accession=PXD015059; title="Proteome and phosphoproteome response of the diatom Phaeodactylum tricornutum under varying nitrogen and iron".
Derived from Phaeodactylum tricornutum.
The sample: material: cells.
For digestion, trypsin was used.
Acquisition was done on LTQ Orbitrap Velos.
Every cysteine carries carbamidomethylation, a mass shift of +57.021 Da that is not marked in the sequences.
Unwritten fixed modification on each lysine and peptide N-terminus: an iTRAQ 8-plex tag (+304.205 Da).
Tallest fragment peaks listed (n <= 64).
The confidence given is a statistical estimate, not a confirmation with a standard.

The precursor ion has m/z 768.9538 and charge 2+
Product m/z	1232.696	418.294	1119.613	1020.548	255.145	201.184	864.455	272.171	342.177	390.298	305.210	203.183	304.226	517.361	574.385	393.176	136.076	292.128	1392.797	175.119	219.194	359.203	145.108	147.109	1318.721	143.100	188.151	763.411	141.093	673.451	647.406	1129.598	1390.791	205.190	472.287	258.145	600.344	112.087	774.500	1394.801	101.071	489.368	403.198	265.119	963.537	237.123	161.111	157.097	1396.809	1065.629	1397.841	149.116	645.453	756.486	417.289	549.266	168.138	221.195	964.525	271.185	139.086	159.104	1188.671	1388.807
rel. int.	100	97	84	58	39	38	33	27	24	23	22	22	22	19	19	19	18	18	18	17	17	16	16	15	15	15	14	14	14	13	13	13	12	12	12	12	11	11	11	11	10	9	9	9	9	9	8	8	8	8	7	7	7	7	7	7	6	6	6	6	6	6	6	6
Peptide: LVGVTYQISPR, probability 99%
Elemental formula: C63[13C]7H117N18[15N]O19; Theoretical neutral mass: 1535.8978 Da; Error: -3.1 ppm; Backbone bonds with an ion: 10 of 10; Protein match: ENTH domain-containing protein (PTTT1_LOCUS24079, A0A8J9S9L4); Location: 280-290; Taxon: Phaeodactylum tricornutum; Neutral mass: 1535.893 Da; Order not shown by the fragments: none
Assigned peaks: 418.29 (b1) | 1119.61 (y10) | 1020.55 (y9) | 255.15 (y2-NH3) | 864.46 (y7) | 272.17 (y2) | 342.18 (y3-NH3) | 390.30 (a1) | 305.21 (cleaved tag) | 517.36 (b2) | 574.39 (b3) | 393.18 (internal TYQ) | 136.08 (imm. Y) | 292.13 (internal YQ) | 175.12 (y1) | 359.20 (y3) | 763.41 (y6) | 673.45 (b4) | 472.29 (y4) | 258.15 (internal GVT) | 600.34 (y5) | 112.09 (imm. R-NH3) | 774.50 (b5) | 101.07 (imm. Q) | 489.37 (a2) | 265.12 (internal TY) | 963.54 (y8) | 237.12 (internal TY-CO) | 157.10 (internal VG) | 1065.63 (b7) | 756.49 (b5-H2O)